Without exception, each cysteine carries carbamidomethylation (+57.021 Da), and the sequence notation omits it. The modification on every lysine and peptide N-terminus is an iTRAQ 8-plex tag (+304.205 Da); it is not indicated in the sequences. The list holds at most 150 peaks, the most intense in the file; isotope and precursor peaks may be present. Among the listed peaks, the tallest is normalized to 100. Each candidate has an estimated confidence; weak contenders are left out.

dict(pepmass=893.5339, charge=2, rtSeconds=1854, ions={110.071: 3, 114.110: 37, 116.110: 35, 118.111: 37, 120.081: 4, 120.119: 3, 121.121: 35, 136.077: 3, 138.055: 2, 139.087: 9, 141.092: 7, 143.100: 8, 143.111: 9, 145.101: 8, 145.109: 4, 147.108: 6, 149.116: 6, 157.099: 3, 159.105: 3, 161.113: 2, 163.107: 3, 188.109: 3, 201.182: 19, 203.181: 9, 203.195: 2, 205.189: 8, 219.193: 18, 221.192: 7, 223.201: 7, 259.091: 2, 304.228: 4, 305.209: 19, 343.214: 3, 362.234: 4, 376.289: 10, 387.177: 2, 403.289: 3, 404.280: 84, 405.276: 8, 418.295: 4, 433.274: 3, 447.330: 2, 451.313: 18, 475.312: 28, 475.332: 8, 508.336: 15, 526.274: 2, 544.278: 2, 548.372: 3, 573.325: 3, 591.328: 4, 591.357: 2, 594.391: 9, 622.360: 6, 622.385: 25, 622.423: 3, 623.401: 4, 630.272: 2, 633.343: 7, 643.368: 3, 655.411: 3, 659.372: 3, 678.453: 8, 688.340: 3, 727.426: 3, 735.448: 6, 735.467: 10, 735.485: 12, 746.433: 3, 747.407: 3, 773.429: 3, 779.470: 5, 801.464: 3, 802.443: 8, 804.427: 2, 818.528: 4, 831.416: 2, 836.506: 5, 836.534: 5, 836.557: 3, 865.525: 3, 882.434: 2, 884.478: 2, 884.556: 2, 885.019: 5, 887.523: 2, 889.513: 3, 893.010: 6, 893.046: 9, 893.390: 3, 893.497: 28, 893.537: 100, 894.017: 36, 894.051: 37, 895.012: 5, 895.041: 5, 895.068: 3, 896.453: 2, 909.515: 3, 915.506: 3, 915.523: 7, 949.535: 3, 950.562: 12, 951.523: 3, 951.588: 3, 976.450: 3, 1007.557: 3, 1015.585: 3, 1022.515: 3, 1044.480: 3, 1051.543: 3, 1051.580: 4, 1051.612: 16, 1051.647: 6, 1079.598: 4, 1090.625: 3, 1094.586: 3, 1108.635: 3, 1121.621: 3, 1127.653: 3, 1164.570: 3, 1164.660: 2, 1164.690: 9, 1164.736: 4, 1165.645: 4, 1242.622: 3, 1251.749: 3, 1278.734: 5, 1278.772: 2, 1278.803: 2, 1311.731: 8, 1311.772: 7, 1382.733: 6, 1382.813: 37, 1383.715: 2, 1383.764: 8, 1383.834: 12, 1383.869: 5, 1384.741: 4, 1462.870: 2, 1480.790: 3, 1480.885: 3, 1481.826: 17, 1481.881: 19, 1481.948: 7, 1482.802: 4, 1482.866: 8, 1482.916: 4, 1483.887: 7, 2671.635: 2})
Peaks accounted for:
precursor 2+ 893.537
b1 404.280
reporter ion 114.110
reporter ion 118.111
y12 1382.813
reporter ion 116.110
reporter ion 121.121
b2 475.312
b3 622.385
y1 451.313
y9 1051.612
y2 508.336
b7 950.562
b4 735.467
a1 376.289
a3 594.391
y10 1164.690
y4 678.453
y11 1311.772
b5 836.506
precursor-NH3 2+ 885.019
b11 1278.734
b10 1165.645
b9 1108.635
b9-H2O 1090.625
reporter ion 120.119
a2 447.330
Best hit: VAFITGGGTGLGK
Confidence: 99%
Not ruled out: n/a
Elemental formula: C67[13C]14H136N20[15N]2O22
Error: -4.3 ppm
Matched intensity: 45%
Backbone bonds with an ion: 10 of 12
Protein: 2,4-dienoyl-CoA reductase 1 (NADK, A0ABI7YMC4)
Protein positions: 258-270

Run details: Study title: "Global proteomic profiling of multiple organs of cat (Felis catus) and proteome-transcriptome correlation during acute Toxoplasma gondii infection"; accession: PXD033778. The origin of the sample is Felis catus. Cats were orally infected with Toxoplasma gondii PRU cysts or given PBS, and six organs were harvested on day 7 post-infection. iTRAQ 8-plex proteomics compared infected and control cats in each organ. Experimental condition: time: 7 days post-infection. Digestion: trypsin. Source instrument: TripleTOF 5600.